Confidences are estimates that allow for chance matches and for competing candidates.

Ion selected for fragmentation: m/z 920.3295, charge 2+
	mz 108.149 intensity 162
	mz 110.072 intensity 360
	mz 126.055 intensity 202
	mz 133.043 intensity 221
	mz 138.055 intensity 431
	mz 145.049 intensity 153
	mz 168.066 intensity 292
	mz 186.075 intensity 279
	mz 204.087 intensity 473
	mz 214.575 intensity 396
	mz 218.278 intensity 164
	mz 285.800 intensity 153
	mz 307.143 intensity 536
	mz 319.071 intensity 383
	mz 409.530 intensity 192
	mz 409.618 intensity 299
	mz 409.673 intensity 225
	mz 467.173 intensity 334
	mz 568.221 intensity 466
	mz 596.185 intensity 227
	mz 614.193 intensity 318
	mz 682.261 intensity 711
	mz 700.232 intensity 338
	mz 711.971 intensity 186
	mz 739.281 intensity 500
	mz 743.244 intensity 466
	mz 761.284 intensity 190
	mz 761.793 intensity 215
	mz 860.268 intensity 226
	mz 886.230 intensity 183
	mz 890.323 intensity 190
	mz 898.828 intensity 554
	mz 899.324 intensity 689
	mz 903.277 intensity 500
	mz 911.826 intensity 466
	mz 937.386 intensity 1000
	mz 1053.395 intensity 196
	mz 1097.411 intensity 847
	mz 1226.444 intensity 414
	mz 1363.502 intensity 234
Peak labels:
307.143  y2
467.173  y3
568.221  y4
682.261  y5
739.281  y6
937.386  y8
1097.411  y9
1226.444  y10
1363.502  y11
761.284  y13(2+)
319.071  b2
614.193  b5
743.244  b6
903.277  b7
596.185  b5-H2O
911.826  precursor-NH3(2+)
110.072  imm. H
133.043  imm. C(cam)
Call: [+43.0058]-C[+57.0215]DASHEC[+57.0215]PTGNTC[+57.0215]C[+57.0215]K (likely, 80%)
Measured neutral mass: 1838.644 Da

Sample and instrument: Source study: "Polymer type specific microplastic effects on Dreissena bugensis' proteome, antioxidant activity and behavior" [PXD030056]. Sample organism: Dreissena rostriformis bugensis. Conditions of this sample: material: digestive gland. The sample was digested using trypsin. Acquisition was done on Q Exactive HF-X.